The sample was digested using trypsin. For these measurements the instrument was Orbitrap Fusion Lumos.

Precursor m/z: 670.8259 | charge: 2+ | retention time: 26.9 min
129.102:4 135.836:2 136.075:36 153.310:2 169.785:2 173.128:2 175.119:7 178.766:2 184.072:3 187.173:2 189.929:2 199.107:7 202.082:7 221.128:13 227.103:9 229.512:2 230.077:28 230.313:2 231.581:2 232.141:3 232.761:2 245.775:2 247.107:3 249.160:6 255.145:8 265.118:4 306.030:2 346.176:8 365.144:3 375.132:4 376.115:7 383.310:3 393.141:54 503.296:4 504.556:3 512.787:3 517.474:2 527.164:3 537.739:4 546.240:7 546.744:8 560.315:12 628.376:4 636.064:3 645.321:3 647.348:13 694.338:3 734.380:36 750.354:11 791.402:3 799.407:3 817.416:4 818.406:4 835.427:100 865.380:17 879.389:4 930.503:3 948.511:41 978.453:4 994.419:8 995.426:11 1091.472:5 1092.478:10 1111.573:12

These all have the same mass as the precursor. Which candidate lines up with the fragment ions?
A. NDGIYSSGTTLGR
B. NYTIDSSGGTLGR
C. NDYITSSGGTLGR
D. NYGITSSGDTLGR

It's C: NDYITSSGGTLGR. Series b and y, matched ions: 4 for A, 6 for B, 11 for C and 2 for D.

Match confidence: high, 99%
Peak assignments:
  175.119 y1
  232.141 y2
  503.296 y5
  560.315 y6
  647.348 y7
  734.380 y8
  835.427 y9
  948.511 y10
  1111.573 y11
  230.077 b2
  393.141 b3
  817.416 y9-H2O
  818.406 y9-NH3
  930.503 y10-H2O
  375.132 b3-H2O
  376.115 b3-NH3
  1092.478 b11-NH3
  202.082 a2
  365.144 a3
  136.075 imm(Y)